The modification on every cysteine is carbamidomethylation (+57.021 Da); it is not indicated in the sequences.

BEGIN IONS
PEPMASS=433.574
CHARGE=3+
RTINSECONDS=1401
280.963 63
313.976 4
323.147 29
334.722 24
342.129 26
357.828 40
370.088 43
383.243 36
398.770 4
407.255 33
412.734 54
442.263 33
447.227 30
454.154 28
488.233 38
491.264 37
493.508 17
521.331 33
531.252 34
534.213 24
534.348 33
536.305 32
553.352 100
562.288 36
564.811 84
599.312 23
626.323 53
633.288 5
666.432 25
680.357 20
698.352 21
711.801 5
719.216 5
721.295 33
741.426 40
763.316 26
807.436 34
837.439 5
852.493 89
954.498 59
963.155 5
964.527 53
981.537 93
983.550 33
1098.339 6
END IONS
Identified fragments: {"y5": 553.35, "y9": 981.54, "y8": 852.49, "y10^2": 564.81, "y9-NH3": 964.53, "y9^2": 491.26, "y3": 383.24, "b4": 447.23, "y6": 666.43, "b6": 633.29}
Match: VAFEGEIGIVHK
Certainty: confident, 99%
Chemical formula: C60H95N15O17
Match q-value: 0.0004
Observed mass: 1297.700 Da

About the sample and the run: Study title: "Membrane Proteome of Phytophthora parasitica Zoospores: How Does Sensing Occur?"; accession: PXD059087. Biological source: Phytophthora nicotianae. Recorded for this sample: material: zoospore flagella membrane fraction; time: zoospore stage; medium: V8 liquid medium, then 2% water agar for 7 days, zoospores released in water; extract: membrane-enriched (Mem-PER), SDS-PAGE gel band in-gel tryptic digest. Digested with trypsin. Note that the instrument was timsTOF Pro.